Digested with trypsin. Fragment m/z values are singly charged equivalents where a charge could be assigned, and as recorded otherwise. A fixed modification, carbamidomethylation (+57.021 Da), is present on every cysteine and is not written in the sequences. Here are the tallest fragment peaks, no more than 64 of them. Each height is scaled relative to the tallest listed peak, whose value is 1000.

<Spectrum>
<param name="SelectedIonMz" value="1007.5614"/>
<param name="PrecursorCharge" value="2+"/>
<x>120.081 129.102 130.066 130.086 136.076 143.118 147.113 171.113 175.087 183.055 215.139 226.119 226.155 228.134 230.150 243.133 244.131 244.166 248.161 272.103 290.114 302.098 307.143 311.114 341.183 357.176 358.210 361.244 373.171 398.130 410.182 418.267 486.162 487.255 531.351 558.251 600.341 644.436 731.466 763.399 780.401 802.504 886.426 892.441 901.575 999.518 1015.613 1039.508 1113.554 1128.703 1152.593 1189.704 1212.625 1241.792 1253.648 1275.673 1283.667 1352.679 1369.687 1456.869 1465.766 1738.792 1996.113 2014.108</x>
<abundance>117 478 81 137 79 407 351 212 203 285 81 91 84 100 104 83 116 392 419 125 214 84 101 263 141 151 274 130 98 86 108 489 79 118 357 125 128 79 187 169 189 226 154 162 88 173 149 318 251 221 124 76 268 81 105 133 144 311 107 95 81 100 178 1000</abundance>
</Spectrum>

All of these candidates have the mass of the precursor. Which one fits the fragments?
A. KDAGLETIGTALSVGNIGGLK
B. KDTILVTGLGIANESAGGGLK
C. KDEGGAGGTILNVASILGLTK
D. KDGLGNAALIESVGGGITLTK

C, that is, KDEGGAGGTILNVASILGLTK. b and y ions that find a matching peak: 2 for A, 2 for B, 21 for C and 4 for D.

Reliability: almost certain
Peak annotations: 2014.108 parent+; 418.267 y4+; 129.102 y1-H2O+; 248.161 y2+; 143.118 internal-VA-CO; 531.351 y5+; 147.113 y1+; 1352.679 b15-H2O+; 1212.625 b13+; 1113.554 b12+; 802.504 y8+; 1128.703 y11+; 171.113 internal-VA; 731.466 y7+; 999.518 b11+; 886.426 b10+; 1015.613 y10+; 1283.667 b14+; 130.086 y1-NH3+; 361.244 y3+; 558.251 b6+; 244.131 b2+; 230.150 y2-H2O+; 228.134 internal-LN; 373.171 b3+; 1456.869 y15+; 226.119 b2-H2O+; 901.575 y9+; 302.098 internal-DEG; 215.139 internal-TI; 1465.766 b16-H2O+; 1241.792 y12+; 644.436 y6+